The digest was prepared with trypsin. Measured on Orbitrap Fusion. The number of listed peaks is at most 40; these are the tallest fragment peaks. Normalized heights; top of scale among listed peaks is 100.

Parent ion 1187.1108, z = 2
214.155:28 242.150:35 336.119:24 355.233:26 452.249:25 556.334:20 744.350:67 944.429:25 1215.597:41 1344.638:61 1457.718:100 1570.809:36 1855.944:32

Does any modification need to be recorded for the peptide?
Negative.

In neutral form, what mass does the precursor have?
Subtract 1.00728 from the m/z and multiply the result by 2: 2372.207 Da.

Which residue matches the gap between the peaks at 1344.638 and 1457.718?
The gap amounts to 113.080; the matching residue is leucine or isoleucine (L/I) at residue mass 113.084.

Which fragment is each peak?
y4 452.249, y6 744.350, y8 944.429, y11 1215.597, y12 1344.638, y13 1457.718, y14 1570.809, y17 1855.944, b2 242.150, b3 355.233, a2 214.155, internal-YDG 336.119

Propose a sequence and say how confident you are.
{"QIIYDGLLLEGTLAEYESAFK": "high, 99%"}

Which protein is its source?
EF-Hand domain-containing thioredoxin (CHLREDRAFT_205510, A0ABF7PHG1), residues 82 to 102 (other genes whose proteins hold it: 1).

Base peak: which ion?
The ion y13 accounts for m/z 1457.718: the last 13 residues (LEGTLAEYESAFK), charge 1+.